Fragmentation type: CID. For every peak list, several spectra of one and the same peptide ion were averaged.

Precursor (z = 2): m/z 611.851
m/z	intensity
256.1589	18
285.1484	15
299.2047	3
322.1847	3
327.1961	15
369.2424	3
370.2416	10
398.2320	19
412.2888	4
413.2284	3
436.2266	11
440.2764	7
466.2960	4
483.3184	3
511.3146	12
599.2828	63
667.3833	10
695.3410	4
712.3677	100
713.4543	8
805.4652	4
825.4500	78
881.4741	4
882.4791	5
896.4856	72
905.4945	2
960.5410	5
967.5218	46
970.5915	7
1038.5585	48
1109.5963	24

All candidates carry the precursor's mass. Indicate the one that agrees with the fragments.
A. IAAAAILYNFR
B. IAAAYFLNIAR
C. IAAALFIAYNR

A fits best. Counting the matched b and y ions gives 14 for A, 6 for B and 7 for C.

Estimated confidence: confident, 99%
Ions assigned: b3 at 256.1589, int AAAA at 285.1484, a4 at 299.2047, y2 at 322.1847, b4 at 327.1961, int AAIL at 369.2424, a5 at 370.2416, b5 at 398.2320, y6(2+) at 413.2284, y3 at 436.2266, a6 at 483.3184, b6 at 511.3146, y4 at 599.2828, y5-NH3 at 695.3410, y5 at 712.3677, y6 at 825.4500, y7 at 896.4856, y8 at 967.5218, y9 at 1038.5585, y10 at 1109.5963